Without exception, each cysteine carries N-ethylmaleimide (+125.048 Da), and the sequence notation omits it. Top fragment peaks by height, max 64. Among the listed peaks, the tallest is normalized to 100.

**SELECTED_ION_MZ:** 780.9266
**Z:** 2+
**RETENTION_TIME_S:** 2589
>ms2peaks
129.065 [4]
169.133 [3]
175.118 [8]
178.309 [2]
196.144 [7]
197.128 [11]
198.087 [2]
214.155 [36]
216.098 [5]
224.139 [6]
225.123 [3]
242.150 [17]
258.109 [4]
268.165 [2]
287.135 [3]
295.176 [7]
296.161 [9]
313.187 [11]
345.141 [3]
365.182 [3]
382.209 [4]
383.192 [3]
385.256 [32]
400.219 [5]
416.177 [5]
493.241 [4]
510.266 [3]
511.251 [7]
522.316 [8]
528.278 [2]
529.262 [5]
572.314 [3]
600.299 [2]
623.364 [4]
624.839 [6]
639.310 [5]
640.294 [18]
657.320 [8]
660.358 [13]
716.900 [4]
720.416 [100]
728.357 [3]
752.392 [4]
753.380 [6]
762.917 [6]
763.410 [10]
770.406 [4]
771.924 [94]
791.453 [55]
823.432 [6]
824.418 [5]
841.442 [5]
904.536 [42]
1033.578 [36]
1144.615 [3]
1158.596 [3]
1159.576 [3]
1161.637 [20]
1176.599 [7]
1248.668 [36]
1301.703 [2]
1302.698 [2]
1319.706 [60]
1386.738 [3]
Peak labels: 175.118 y1, 198.087 internal SQ-H2O, 214.155 a2, 216.098 internal SQ, 224.139 b2-H2O, 225.123 b2-NH3, 242.150 b2, 258.109 internal QE, 287.135 internal ASQ, 295.176 b3-H2O, 296.161 b3-NH3, 313.187 b3, 345.141 internal SQE, 382.209 b4-H2O, 383.192 b4-NH3, 385.256 y3, 400.219 b4, 416.177 internal ASQE, 510.266 b5-H2O, 511.251 b5-NH3, 522.316 y4, 528.278 b5, 572.314 y10-H2O^2+, 623.364 y5, 624.839 y11^2+, 639.310 b6-H2O, 640.294 b6-NH3, 657.320 b6, 660.358 y12^2+, 716.900 y13^2+, 720.416 y6, 752.392 b7-H2O, 753.380 b7-NH3, 770.406 b7, 771.924 prec-H2O^2+, 791.453 y7, 823.432 b8-H2O, 824.418 b8-NH3, 841.442 b8, 904.536 y8, 1033.578 y9, 1144.615 y10-NH3, 1158.596 b11-H2O, 1159.576 b11-NH3, 1161.637 y10, 1176.599 b11, 1248.668 y11, 1301.703 y12-H2O, 1302.698 y12-H2O 13C, 1319.706 y12, 1386.738 b13
Assignment: QIASQELAPTHPIR
Estimated probability: 99%
Close rivals: -
Mods: none
Elemental formula: C68H113N21O21
Theoretical neutral mass: 1559.8420 Da
Precursor error: -2.1 ppm
Explained intensity: 92%
Backbone bonds with an ion: 12 of 13

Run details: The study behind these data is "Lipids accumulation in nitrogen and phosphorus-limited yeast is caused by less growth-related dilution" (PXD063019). Species listed for the study: Yarrowia lipolytica and Rhodotorula toruloides. The sample: strain: IFO0880; material: cells; method: label-free data-dependent acquisition, Orbitrap Fusion Lumos. Proteolytic enzyme: trypsin. Tandem mass spectra were obtained by HCD.